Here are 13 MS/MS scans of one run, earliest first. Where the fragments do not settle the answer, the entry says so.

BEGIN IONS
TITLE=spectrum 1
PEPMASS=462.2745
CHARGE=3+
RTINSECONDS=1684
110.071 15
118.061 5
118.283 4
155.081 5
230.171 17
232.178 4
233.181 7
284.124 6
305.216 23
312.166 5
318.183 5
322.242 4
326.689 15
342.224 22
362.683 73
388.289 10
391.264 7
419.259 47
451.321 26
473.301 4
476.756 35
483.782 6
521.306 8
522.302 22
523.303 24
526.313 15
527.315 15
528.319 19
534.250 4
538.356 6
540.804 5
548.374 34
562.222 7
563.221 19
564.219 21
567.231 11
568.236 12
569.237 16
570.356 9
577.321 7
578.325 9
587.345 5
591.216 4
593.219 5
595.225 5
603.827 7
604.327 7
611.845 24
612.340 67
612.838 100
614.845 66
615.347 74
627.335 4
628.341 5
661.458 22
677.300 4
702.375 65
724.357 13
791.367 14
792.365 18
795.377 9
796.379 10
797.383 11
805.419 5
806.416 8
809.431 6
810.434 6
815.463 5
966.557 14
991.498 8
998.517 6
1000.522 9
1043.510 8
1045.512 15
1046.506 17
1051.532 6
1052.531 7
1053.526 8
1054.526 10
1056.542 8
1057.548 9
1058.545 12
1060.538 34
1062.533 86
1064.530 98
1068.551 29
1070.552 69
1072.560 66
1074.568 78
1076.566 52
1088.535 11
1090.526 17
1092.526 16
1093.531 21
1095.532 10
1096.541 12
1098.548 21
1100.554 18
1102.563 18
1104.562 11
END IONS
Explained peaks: {"y1": 451.32, "y2": 548.37, "y3": 661.46, "y6": 966.56, "y6++": 483.78, "b1": 419.26, "b3": 587.35, "b4": 724.36, "a1": 391.26, "tag ion": 305.22}
Proposed sequence: (+304.21)-NPADLPK(+304.21) + a sodium ion in place of a proton (+21.982 Da) (site open)
Posterior probability: 0.40

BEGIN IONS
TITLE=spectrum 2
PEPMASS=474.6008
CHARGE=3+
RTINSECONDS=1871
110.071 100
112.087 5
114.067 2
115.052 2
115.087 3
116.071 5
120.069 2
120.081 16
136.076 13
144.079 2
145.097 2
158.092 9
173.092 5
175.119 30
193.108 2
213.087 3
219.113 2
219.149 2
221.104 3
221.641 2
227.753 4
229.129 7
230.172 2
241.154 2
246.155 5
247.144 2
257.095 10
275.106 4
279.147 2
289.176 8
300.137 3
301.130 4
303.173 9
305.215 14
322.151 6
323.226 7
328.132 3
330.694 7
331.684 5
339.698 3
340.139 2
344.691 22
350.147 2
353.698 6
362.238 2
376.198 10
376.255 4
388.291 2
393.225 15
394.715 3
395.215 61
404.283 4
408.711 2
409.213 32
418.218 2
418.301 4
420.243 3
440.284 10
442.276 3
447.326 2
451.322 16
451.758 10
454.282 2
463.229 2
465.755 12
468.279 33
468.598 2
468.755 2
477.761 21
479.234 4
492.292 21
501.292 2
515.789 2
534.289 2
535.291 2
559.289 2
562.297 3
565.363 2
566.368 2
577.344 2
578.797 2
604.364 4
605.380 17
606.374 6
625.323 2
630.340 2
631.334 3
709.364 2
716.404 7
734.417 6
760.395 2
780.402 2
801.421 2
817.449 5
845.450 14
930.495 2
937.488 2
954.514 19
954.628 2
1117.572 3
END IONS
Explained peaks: {"y1": 175.12, "y2": 246.16, "y3": 393.23, "y4": 492.29, "y5": 605.38, "y6": 734.42, "y7": 817.45, "y8": 954.51, "y8++": 477.76, "b1": 468.28, "b2++": 303.17, "b3++": 344.69, "b4++": 409.21, "b5": 930.50, "b5++": 465.76, "y1-NH3": 158.09, "y2-NH3": 229.13, "y3-NH3": 376.20, "y6-H2O": 716.40, "y8-NH3": 937.49, "y8-H2O++": 468.76, "a1": 440.28, "a2": 577.34, "p-H2O+++": 468.60, "HT(-18.01)-CO internal": 193.11, "T(-18.01)E internal": 213.09, "FA internal": 219.11, "VF-CO internal": 219.15, "HT(-18.01) internal": 221.10, "VF internal": 247.14, "HT(-18.01)E internal": 350.15, "HT(-18.01)EI internal": 463.23, "imm H": 110.07, "imm R-NH3": 112.09, "imm F": 120.08, "imm Y": 136.08, "tag ion": 305.22}
Proposed sequence: (+304.21)-YHT(-18.01)EIVFAR
Posterior probability: 0.85

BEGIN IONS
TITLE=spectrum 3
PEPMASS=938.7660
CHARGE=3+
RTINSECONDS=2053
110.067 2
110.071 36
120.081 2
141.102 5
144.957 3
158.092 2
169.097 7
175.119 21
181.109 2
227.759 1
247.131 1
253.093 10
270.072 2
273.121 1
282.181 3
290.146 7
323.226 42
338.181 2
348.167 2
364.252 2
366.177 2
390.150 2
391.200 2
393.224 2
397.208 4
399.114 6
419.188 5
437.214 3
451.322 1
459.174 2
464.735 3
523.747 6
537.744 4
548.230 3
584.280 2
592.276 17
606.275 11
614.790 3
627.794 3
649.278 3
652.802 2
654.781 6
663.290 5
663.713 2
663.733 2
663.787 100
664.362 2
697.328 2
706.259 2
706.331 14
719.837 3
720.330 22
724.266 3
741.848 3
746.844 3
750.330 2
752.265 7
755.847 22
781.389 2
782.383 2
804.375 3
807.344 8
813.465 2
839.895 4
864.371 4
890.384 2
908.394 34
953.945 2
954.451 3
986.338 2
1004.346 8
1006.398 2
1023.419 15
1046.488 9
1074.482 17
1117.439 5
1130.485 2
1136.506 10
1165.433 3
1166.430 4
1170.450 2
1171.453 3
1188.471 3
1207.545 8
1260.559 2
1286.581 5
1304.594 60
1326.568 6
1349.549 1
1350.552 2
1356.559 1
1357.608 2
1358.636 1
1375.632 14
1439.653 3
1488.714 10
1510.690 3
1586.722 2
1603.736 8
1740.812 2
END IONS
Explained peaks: {"y1": 175.12, "y2": 290.15, "y3": 419.19, "y4": 548.23, "y5": 649.28, "y6": 750.33, "y7": 807.34, "y8": 908.39, "y9": 1023.42, "y10": 1136.51, "y11": 1207.55, "y12": 1304.59, "y12++": 652.80, "y13": 1375.63, "y14": 1488.71, "y15": 1603.74, "y16": 1740.81, "b7": 1074.48, "b7++": 537.74, "b8++": 606.28, "b9": 1326.57, "b9++": 663.79, "b10": 1439.65, "b10++": 720.33, "b11": 1510.69, "b11++": 755.85, "b12++": 804.38, "b13++": 839.90, "b15++": 953.95, "y1-NH3": 158.09, "y2-NH3": 273.12, "y8-H2O": 890.38, "y9-NH3": 1006.40, "y12-H2O": 1286.58, "y15-NH3": 1586.72, "b9-H2O++": 654.78, "b11-H2O++": 746.84, "a7": 1046.49, "AP-CO internal": 141.10, "AP internal": 169.10, "HD internal": 253.09, "LAP internal": 282.18, "HDL internal": 366.18, "HHD internal": 390.15, "DLAP internal": 397.21, "HDLA internal": 437.21, "imm H": 110.07, "imm F": 120.08, "b15++ iso1": 954.45}
Proposed sequence: (+304.21)-DN(-17.03)GEFSHHDLAPALDTGTTEEDR
Posterior probability: 0.50

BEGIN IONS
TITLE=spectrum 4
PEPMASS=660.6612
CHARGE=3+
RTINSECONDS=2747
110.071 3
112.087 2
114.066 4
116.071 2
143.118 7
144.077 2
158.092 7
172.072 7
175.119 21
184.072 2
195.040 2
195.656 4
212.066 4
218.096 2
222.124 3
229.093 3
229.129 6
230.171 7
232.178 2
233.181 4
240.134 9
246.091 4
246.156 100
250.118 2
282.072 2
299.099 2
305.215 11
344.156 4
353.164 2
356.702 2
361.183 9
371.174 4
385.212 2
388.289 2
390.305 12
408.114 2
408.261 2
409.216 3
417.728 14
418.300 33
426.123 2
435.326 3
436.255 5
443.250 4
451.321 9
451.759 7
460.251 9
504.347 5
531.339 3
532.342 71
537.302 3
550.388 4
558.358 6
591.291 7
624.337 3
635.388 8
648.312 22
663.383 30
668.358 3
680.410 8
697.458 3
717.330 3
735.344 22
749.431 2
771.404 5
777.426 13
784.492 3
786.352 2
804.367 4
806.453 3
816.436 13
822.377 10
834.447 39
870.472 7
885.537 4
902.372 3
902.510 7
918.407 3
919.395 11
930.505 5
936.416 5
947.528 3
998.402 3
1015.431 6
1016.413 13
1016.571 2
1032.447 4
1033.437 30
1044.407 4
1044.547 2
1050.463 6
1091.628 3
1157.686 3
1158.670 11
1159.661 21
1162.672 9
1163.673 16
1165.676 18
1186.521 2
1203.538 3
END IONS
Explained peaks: {"y1": 175.12, "y2": 246.16, "y3": 361.18, "y4": 460.25, "y5": 591.29, "y6": 648.31, "y7": 735.34, "y8": 822.38, "y9": 936.42, "y10": 1033.44, "y12": 1203.54, "b1": 418.30, "b2": 532.34, "b3": 663.38, "b4": 777.43, "b5": 834.45, "b6": 947.53, "b7": 1044.55, "y1-NH3": 158.09, "y2-NH3": 229.13, "y3-NH3": 344.16, "y7-H2O": 717.33, "y8-H2O": 804.37, "y9-H2O": 918.41, "y9-NH3": 919.40, "y10-H2O": 1015.43, "y10-NH3": 1016.41, "y12-NH3": 1186.52, "b5-H2O": 816.44, "b6-NH3": 930.51, "a1": 390.31, "a2": 504.35, "a3": 635.39, "a4": 749.43, "a5": 806.45, "NG-CO internal": 144.08, "NG internal": 172.07, "N(-17.03)N-CO internal": 184.07, "N(-17.03)N internal": 212.07, "NM-CO internal": 218.10, "NM internal": 246.09, "N(-17.03)NS internal": 299.10, "imm R-NH3": 112.09, "tag ion": 305.22}
Proposed sequence: (+304.21)-INMNGIN(-17.03)NSSGMVDAR
Posterior probability: 0.70

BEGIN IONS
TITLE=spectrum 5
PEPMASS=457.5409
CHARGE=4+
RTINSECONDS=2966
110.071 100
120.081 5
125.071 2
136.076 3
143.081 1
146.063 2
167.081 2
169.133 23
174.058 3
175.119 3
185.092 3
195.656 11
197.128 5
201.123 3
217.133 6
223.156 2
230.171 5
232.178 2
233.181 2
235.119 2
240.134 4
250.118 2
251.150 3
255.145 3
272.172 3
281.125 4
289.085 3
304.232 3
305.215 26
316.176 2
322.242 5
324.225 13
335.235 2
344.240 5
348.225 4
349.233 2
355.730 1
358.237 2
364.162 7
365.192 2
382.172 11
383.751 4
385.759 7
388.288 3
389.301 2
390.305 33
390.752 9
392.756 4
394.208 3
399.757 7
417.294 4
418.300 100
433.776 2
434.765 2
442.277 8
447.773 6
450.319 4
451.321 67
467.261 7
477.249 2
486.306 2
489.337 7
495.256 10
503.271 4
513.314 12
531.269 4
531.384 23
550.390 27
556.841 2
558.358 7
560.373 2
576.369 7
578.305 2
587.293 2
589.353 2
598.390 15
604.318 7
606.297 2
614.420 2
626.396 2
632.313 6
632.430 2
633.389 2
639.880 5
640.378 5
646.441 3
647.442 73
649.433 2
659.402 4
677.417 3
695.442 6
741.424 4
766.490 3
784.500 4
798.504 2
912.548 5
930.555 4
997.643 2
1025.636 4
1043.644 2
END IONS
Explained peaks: {"y1": 451.32, "y2": 550.39, "y3": 647.44, "y3++": 324.23, "y4": 784.50, "y4++": 392.76, "y7++": 556.84, "b1": 418.30, "b2": 531.38, "b3": 632.43, "b6": 930.56, "b7": 1043.64, "y4-H2O": 766.49, "y8-H2O++": 589.35, "y9-H2O++": 639.88, "b3-H2O": 614.42, "b5-H2O": 798.50, "b6-H2O": 912.55, "b7-H2O": 1025.64, "a1": 390.31, "TT(-18.01)-H2O internal": 167.08, "PV-CO internal": 169.13, "TT(-18.01) internal": 185.09, "PV internal": 197.13, "LH-CO internal": 223.16, "HP internal": 235.12, "LH internal": 251.15, "NLH internal": 365.19, "imm H": 110.07, "tag ion": 305.22, "y9-H2O++ iso1": 640.38}
Proposed sequence: (+304.21)-IITT(-18.01)TNLHPVK(+304.21)
Posterior probability: 0.75
Could also be: (+304.21)-IIT(-18.01)TTNLHPVK(+304.21), probability 0.10
Localization is not certain.

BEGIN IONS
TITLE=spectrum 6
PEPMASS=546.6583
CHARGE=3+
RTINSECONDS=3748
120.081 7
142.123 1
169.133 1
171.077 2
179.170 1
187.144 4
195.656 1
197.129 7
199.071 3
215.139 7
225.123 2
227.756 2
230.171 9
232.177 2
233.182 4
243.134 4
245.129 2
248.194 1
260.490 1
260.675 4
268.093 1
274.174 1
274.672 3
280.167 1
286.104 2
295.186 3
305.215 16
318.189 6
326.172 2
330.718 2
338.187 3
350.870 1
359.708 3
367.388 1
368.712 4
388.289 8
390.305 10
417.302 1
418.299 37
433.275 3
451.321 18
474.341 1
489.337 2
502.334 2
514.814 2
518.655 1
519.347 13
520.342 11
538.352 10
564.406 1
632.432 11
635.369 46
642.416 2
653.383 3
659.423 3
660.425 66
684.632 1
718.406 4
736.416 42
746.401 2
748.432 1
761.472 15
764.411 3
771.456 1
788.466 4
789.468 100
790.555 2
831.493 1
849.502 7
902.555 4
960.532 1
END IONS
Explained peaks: none made
Proposed sequence: no peptide assigned

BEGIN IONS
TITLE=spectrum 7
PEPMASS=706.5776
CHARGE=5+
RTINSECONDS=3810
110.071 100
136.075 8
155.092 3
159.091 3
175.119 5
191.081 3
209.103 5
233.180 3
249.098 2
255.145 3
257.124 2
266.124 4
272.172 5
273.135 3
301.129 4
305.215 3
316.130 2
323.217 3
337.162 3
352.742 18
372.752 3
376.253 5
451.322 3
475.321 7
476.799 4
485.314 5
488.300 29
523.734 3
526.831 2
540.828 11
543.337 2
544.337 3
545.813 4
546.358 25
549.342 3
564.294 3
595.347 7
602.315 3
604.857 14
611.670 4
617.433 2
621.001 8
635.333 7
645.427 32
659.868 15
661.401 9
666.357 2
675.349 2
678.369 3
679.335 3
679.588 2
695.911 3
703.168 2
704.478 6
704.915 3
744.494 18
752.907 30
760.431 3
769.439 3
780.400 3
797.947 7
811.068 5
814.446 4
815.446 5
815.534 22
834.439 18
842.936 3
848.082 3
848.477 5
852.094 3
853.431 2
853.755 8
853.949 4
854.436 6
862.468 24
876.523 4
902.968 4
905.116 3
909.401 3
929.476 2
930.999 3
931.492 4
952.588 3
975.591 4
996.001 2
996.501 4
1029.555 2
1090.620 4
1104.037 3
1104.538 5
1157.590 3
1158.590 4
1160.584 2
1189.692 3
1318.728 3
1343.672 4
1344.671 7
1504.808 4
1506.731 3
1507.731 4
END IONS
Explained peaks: {"y1": 175.12, "y2": 272.17, "y3": 704.48, "y3++": 352.74, "y5": 876.52, "y6": 975.59, "y6++": 488.30, "y7": 1090.62, "y7++": 545.81, "y8": 1189.69, "y8++": 595.35, "y9": 1318.73, "y9++": 659.87, "y10": 1504.81, "y10++": 752.91, "y11++": 834.44, "y12++": 902.97, "y12+++": 602.32, "y14++": 996.00, "y16++": 1104.04, "y17++": 1160.58, "y20+++": 905.12, "b1": 376.25, "b2": 475.32, "b3": 546.36, "b4": 645.43, "b5": 744.49, "b6": 815.53, "b7": 952.59, "b7++": 476.80, "b8++": 540.83, "b9++": 604.86, "b10++": 661.40, "b11++": 704.92, "b12++": 769.44, "b13++": 797.95, "b14++": 862.47, "b15++": 931.00, "b15+++": 621.00, "b16+++": 675.35, "b18+++": 780.40, "y2-NH3": 255.15, "b11-H2O++": 695.91, "b12-H2O++": 760.43, "b14-NH3++": 853.95, "a4": 617.43, "AH internal": 209.10, "QQ internal": 257.12, "HQ internal": 266.12, "HY-CO internal": 273.14, "HY internal": 301.13, "WE internal": 316.13, "AHQ internal": 337.16, "imm H": 110.07, "imm Y": 136.08, "imm W": 159.09, "tag ion": 305.22, "y14++ iso1": 996.50, "y16++ iso1": 1104.54}
Proposed sequence: (+304.21)-AVAVVAHQQLSEGEHYWEVDVGDK(+304.21)PR picked at isotope +1
Posterior probability: 0.99

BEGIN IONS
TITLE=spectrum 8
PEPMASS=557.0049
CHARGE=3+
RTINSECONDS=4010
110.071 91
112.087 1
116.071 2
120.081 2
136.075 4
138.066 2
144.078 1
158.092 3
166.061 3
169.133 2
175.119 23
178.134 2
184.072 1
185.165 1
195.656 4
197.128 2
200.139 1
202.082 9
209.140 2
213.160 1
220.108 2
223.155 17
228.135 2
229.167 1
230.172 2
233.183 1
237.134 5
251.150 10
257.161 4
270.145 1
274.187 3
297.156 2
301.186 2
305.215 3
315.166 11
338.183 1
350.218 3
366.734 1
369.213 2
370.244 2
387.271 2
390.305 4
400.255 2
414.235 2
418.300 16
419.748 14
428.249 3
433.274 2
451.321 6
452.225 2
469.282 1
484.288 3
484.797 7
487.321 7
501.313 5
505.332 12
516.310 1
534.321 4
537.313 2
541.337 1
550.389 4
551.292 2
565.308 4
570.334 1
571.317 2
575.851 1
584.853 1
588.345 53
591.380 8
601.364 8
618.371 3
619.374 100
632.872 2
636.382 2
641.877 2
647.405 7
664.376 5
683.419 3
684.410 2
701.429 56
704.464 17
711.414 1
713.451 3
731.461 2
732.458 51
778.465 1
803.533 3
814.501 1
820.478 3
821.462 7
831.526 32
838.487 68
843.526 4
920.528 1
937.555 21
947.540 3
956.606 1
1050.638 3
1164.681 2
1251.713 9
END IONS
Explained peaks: {"y1": 175.12, "y2": 274.19, "y3": 387.27, "y4": 501.31, "y5": 588.35, "y6": 701.43, "y7": 838.49, "y7++": 419.75, "y8": 937.56, "y8++": 469.28, "y9": 1050.64, "y10": 1164.68, "y11": 1251.71, "b1": 418.30, "b2": 505.33, "b3": 619.37, "b4": 732.46, "b5": 831.53, "b6++": 484.80, "b7++": 541.34, "b8++": 584.85, "b9++": 641.88, "y1-NH3": 158.09, "y2-NH3": 257.16, "y3-NH3": 370.24, "y4-NH3": 484.29, "y5-H2O": 570.33, "y5-NH3": 571.32, "y6-H2O": 683.42, "y6-NH3": 684.41, "y7-H2O": 820.48, "y7-NH3": 821.46, "y8-NH3": 920.53, "b2-H2O": 487.32, "b3-H2O": 601.36, "b5-NH3": 814.50, "b8-H2O++": 575.85, "b9-H2O++": 632.87, "a1": 390.31, "a3": 591.38, "a4": 704.46, "a5": 803.53, "SN-H2O internal": 184.07, "IV-CO internal": 185.17, "NI-CO internal": 200.14, "SN internal": 202.08, "VH-CO internal": 209.14, "IV internal": 213.16, "HI-CO internal": 223.16, "NI internal": 228.14, "VH internal": 237.13, "HI internal": 251.15, "SNI-H2O internal": 297.16, "SNI internal": 315.17, "HIS internal": 338.18, "IVH internal": 350.22, "SNIV internal": 414.24, "ISNL internal": 428.25, "HISN internal": 452.23, "imm H": 110.07, "imm R-NH3": 112.09, "tag ion": 305.22}
Proposed sequence: (+304.21)-ISNIVHISNLVR
Posterior probability: 0.90

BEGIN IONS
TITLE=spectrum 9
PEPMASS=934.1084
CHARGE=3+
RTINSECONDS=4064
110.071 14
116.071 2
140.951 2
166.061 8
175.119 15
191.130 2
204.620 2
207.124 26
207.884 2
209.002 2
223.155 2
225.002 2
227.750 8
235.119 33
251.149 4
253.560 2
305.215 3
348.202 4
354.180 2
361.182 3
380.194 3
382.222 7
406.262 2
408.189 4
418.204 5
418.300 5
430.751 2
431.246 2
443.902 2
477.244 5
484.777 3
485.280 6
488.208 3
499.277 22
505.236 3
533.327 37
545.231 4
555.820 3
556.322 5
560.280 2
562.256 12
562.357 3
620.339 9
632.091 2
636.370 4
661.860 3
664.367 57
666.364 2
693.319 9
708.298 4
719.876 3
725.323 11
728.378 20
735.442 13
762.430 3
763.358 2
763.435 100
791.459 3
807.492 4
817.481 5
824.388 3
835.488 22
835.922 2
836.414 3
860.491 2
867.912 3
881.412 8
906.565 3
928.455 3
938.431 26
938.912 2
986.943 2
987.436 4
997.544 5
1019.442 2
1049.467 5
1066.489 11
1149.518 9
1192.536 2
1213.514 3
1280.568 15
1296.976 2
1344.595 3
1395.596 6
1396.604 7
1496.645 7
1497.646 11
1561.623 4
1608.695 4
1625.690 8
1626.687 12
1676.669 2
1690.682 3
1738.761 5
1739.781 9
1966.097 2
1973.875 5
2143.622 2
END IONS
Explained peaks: {"y1": 175.12, "y3": 361.18, "y4": 418.20, "y5": 505.24, "y6": 562.26, "y7": 725.32, "y8": 824.39, "y9": 881.41, "y10": 938.43, "y11": 1066.49, "y12": 1213.51, "b1": 418.30, "b2": 533.33, "b3": 664.37, "b4": 763.44, "b5": 860.49, "b6": 997.54, "b6++": 499.28, "b7++": 555.82, "b8++": 620.34, "b10++": 728.38, "y5-NH3": 488.21, "y6-NH3": 545.23, "y7-NH3": 708.30, "y11-NH3": 1049.47, "y13-CH4SO": 1280.57, "y14-CH4SO": 1395.60, "y15-CH4SO": 1496.65, "y16-CH4SO": 1625.69, "y17-CH4SO": 1738.76, "b9-H2O++": 661.86, "a3": 636.37, "a4": 735.44, "PH-CO internal": 207.12, "HL-CO internal": 223.16, "PH internal": 235.12, "HL internal": 251.15, "PHL internal": 348.20, "HLE internal": 380.19, "PHLE internal": 477.24, "PHLETD internal": 693.32, "imm H": 110.07, "tag ion": 305.22, "b7++ iso1": 556.32, "y14-CH4SO iso1": 1396.60, "y15-CH4SO iso1": 1497.65, "y16-CH4SO iso1": 1626.69}
Proposed sequence: (+304.21)-LDMVPHLETDMM(+15.99)QGGVYGSGGER picked at isotope +1
Posterior probability: 0.75
Could also be: (+304.21)-LDMVPHLETDM(+15.99)MQGGVYGSGGER picked at isotope +1, probability 0.20
Localization is not certain.

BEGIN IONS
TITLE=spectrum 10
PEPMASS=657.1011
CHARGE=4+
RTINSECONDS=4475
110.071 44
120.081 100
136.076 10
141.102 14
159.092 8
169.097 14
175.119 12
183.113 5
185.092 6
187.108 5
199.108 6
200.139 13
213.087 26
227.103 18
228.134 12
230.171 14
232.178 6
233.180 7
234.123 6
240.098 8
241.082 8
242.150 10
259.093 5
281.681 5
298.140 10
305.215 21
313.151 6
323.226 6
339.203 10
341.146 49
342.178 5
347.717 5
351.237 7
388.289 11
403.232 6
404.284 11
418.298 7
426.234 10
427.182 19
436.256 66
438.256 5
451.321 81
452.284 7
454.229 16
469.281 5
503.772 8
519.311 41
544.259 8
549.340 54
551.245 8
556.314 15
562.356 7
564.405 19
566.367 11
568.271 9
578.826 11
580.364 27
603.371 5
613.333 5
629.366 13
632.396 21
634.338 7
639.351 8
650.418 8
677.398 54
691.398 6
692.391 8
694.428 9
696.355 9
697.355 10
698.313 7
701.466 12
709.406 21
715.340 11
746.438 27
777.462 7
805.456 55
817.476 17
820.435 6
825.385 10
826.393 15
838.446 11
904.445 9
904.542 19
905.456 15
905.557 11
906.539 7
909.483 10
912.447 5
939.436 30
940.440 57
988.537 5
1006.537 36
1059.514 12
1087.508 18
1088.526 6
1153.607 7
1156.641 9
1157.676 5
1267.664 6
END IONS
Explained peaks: {"y1": 451.32, "y2": 580.36, "y3": 709.41, "y4": 838.45, "y5": 909.48, "y6": 1006.54, "y6++": 503.77, "y7": 1153.61, "y8": 1267.66, "b1": 436.26, "b2": 549.34, "b3": 677.40, "b4": 805.46, "y2-H2O": 562.36, "y2-H2O++": 281.68, "y3-H2O": 691.40, "y4-H2O": 820.44, "y6-H2O": 988.54, "a4": 777.46, "PAE internal": 298.14, "PAEE internal": 427.18, "QVPE internal": 454.23, "LQQV internal": 469.28, "imm F": 120.08, "tag ion": 305.22}
Proposed sequence: (+304.21)-MLQQVPEN(+0.98)INFPAEEEK(+304.21)
Posterior probability: 0.50
Could also be: (+304.21)-MLQQVPENIN(+0.98)FPAEEEK(+304.21), probability 0.20; (+304.21)-MLQQVPENINFPAEEEK(+304.21) picked at isotope +1, probability 0.20
Deamidation and a 13C precursor both add about 1 Da.

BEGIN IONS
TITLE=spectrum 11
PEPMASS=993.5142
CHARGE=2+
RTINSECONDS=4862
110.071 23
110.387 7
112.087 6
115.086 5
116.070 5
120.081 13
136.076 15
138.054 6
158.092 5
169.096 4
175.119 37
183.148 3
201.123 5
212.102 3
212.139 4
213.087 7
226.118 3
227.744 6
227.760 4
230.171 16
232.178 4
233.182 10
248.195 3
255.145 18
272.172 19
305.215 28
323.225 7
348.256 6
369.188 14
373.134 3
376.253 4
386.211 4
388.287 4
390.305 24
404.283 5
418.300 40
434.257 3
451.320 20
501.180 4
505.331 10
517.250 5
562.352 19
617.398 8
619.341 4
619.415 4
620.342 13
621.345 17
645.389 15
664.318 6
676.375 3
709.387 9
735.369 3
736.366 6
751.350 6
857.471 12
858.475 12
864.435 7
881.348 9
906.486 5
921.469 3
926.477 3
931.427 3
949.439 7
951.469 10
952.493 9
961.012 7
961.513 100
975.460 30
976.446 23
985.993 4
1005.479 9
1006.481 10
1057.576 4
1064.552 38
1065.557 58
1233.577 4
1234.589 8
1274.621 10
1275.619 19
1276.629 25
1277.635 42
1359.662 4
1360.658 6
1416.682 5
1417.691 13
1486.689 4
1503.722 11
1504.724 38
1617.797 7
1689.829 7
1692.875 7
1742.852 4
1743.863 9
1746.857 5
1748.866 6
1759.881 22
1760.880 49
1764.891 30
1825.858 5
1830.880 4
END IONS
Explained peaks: {"y1": 175.12, "y2": 272.17, "y3": 386.21, "y4": 517.25, "y5": 664.32, "y6": 751.35, "y7": 864.44, "y8": 951.47, "y9": 1064.55, "y11": 1276.63, "b1": 418.30, "b2": 505.33, "b3": 562.35, "b4": 709.39, "b6": 921.47, "y1-NH3": 158.09, "y2-NH3": 255.15, "y3-NH3": 369.19, "y12-CH4SO": 1359.66, "y13-CH4SO": 1416.68, "y14-CH4SO": 1503.72, "b4-CH4SO": 645.39, "b6-CH4SO": 857.47, "b8-CH4SO": 1057.58, "a1": 390.31, "p-CH4SO++": 961.01, "imm R-NH3": 112.09, "imm F": 120.08, "tag ion": 305.22, "b6-CH4SO iso1": 858.48, "p-CH4SO++ iso1": 961.51, "y9 iso1": 1065.56, "y11 iso1": 1277.64, "y12-CH4SO iso1": 1360.66, "y13-CH4SO iso1": 1417.69, "y14-CH4SO iso1": 1504.72}
Proposed sequence: (+304.21)-LSGM(+15.99)PDLSLSFMNPR picked at isotope +1
Posterior probability: 0.99

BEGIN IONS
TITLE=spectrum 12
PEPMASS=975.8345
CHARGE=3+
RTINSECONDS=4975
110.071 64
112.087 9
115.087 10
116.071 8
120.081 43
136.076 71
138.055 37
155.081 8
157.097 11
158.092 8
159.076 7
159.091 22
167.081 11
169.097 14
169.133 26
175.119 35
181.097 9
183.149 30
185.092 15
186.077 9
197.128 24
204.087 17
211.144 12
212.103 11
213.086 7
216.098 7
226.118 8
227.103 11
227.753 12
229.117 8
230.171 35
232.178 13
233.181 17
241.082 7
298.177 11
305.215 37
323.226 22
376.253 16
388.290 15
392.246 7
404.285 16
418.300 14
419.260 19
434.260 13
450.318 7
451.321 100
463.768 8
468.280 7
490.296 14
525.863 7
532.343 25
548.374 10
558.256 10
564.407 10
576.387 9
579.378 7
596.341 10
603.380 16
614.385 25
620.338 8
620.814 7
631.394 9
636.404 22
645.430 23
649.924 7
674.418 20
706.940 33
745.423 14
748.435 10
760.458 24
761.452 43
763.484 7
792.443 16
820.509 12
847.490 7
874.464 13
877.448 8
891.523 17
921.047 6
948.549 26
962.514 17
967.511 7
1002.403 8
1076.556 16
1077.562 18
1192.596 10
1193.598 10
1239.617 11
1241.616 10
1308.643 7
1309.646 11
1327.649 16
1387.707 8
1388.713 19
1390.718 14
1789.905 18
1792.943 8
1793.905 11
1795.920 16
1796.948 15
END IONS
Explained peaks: {"y1": 451.32, "y2": 614.39, "y3": 745.42, "y4": 874.46, "y9": 1387.71, "b1": 419.26, "b2": 532.34, "b3": 645.43, "b4": 760.46, "b5": 847.49, "b6": 962.51, "b7": 1076.56, "b8": 1239.62, "b9-H2O": 1308.64, "b9-NH3": 1309.65, "SPI internal": 298.18, "imm Y": 136.08, "tag ion": 305.22, "b7 iso1": 1077.56, "y9 iso1": 1388.71}
Proposed sequence: (+304.21)-NILDSDNYSPIPVTSEEMYK(+304.21) picked at isotope +2
Posterior probability: 0.99

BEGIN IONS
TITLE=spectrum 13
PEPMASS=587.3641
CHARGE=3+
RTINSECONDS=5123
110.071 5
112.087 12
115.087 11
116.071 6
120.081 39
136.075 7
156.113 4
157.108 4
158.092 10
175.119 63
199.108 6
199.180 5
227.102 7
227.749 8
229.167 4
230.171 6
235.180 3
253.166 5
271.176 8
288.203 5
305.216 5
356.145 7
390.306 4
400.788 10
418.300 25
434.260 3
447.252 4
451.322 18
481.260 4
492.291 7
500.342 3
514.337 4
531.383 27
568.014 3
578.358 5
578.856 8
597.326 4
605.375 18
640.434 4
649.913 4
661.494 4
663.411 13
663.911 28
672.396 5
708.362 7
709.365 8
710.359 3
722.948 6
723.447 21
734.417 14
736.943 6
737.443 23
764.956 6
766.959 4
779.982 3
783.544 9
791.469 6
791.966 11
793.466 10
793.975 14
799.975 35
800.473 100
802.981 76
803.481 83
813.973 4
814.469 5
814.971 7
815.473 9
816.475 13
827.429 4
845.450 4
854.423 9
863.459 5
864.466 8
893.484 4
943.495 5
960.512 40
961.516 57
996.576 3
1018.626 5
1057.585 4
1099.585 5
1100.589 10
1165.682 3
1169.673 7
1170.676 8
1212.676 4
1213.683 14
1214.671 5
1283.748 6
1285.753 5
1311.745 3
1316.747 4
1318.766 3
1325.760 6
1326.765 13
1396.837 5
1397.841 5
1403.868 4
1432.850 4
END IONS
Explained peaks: {"y1": 175.12, "y2": 288.20, "y4": 492.29, "y5": 605.38, "y6": 734.42, "y7": 863.46, "y8": 960.51, "b1": 418.30, "b2": 531.38, "b4++": 400.79, "b7++": 578.36, "b9++": 663.41, "b10++": 736.94, "y1-H2O": 157.11, "y1-NH3": 158.09, "y2-NH3": 271.18, "y7-H2O": 845.45, "y8-NH3": 943.50, "y9-NH3": 1099.59, "y10-NH3": 1212.68, "y11-NH3": 1325.76, "b4-NH3": 783.54, "a1": 390.31, "PEE internal": 356.15, "imm R-NH3": 112.09, "imm F": 120.08, "tag ion": 305.22}
Proposed sequence: (+304.21)-LILRPEELGFLR
Posterior probability: 0.99

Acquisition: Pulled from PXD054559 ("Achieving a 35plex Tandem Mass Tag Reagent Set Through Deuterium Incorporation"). Species of origin: Homo sapiens. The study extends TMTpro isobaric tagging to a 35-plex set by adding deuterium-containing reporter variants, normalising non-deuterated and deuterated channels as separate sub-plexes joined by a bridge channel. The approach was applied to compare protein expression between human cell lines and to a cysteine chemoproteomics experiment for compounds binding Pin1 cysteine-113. Sample conditions: material: cells. For digestion, trypsin was used. For these spectra the fragmentation method was HCD.